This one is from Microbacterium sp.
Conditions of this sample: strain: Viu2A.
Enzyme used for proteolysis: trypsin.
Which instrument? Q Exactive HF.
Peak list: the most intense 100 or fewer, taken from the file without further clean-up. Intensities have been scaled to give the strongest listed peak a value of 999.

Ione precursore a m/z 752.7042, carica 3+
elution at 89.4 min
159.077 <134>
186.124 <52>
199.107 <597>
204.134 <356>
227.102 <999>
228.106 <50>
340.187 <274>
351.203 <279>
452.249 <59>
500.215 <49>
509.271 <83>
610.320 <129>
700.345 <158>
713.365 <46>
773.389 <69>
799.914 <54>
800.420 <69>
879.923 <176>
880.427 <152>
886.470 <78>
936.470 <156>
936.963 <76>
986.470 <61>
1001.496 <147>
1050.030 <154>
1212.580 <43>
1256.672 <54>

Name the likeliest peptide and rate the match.
GTPELC(cam)GVADRVDIYTGTFGK
Conf.: secure, 99%

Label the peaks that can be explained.
204.134 y2, 351.203 y3, 452.249 y4, 509.271 y5, 610.320 y6, 773.389 y7, 886.470 y8, 1001.496 y9, 1256.672 y11, 799.914 y15^2, 879.923 y16^2, 936.470 y17^2, 159.077 b2, 186.124 y2-H2O, 199.107 int. TP, 227.102 int. PE, 340.187 int. PEL, 500.215 int. PELC(cam), 228.106 int. PE+i, 800.420 y15^2+i, 880.427 y16^2+i, 936.963 y17^2+i